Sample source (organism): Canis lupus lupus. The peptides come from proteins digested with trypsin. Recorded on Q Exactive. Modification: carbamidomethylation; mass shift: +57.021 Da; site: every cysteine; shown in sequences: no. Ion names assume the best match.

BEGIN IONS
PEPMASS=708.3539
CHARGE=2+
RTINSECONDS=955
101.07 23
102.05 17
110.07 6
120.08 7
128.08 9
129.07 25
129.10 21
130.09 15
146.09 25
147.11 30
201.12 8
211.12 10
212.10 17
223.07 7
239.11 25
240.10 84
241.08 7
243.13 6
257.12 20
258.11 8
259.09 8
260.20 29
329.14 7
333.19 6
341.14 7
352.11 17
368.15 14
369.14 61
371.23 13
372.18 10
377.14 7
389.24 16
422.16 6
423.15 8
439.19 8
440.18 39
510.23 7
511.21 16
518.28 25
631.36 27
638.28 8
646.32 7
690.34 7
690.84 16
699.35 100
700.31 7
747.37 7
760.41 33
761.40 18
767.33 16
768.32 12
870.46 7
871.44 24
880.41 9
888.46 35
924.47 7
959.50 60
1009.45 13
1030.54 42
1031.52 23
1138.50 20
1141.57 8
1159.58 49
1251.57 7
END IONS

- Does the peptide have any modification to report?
  Modifications to report: none.

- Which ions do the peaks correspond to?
  147.11 = y1; 260.20 = y2; 389.24 = y3; 518.28 = y4; 631.36 = y5; 760.41 = y6; 888.46 = y7; 959.50 = y8; 1030.54 = y9; 1159.58 = y10; 257.12 = b2; 129.10 = y1-H2O; 130.09 = y1-NH3; 371.23 = y3-H2O; 870.46 = y7-H2O; 871.44 = y7-NH3; 1141.57 = y10-H2O; 239.11 = b2-H2O; 240.10 = b2-NH3; 368.15 = b3-H2O; 369.14 = b3-NH3; 439.19 = b4-H2O; 440.18 = b4-NH3; 510.23 = b5-H2O; 511.21 = b5-NH3; 638.28 = b6-H2O; 767.33 = b7-H2O; 768.32 = b7-NH3; 880.41 = b8-H2O; 1009.45 = b9-H2O; 1138.50 = b10-H2O; 1251.57 = b11-H2O; 101.07 = a1; 699.35 = precursor-H2O++; 241.08 = int(EE-H2O); 243.13 = int(EL); 258.11 = int(QE); 259.09 = int(EE); 329.14 = int(QEA); 372.18 = int(ELE); 102.05 = imm. E

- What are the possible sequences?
  QQEAAQELEELK
Assignment confidence: high

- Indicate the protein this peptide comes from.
  Caldesmon 1 (CALD1, A0A8I3RXG5), residues 524 to 535; number of other genes with the same peptide: 4.

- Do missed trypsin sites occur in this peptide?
  No site was missed.

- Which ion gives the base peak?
  The signal at m/z 699.35 is annotated precursor-H2O++: the whole peptide after loss of water.

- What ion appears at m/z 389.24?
  m/z: 389.24 | Ion: y3 | Description: the last 3 residues (ELK), charge 1+